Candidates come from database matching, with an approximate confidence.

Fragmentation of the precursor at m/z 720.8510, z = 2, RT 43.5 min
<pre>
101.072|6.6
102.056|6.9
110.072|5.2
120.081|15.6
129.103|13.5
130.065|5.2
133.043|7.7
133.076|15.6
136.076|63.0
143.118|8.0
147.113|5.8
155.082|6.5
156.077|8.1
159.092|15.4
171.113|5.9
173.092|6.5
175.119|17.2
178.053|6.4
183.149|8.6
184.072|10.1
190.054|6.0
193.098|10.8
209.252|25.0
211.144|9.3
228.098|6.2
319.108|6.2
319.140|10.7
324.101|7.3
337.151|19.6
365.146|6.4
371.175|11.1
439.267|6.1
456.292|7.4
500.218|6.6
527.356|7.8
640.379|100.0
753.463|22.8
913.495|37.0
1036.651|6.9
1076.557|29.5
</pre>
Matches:
- GSGYYC[Carbamidomethyl]LPSPLAR - 0.99
Modified residues: carbamidomethylation on C6 | Monoisotopic mass: 1439.6867 Da | Backbone bonds with an ion: 6 of 12 | Order taken from the database: G1-Y4, P8-S9, P10-A12
Ion assignments:
133.043,immonium C(cam)
136.076,immonium Y
175.119,y1
183.149,int(LP-CO)
184.072,b3-H2O
211.144,int(LP)
324.101,int(YC[Carbamidomethyl])
337.151,a4
365.146,b4
371.175,int(C[Carbamidomethyl]LP)
439.267,y4-NH3
456.292,y4
640.379,y6
753.463,y7
913.495,y8
1076.557,y9

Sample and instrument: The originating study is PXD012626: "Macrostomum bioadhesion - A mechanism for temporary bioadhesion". Sample source (organism): Macrostomum lignano. Recorded for this sample: strain: DV1; material: tail tissue; extract: deglycosylated. The enzyme used for digestion was trypsin. Fragmentation: HCD; instrument: Q Exactive.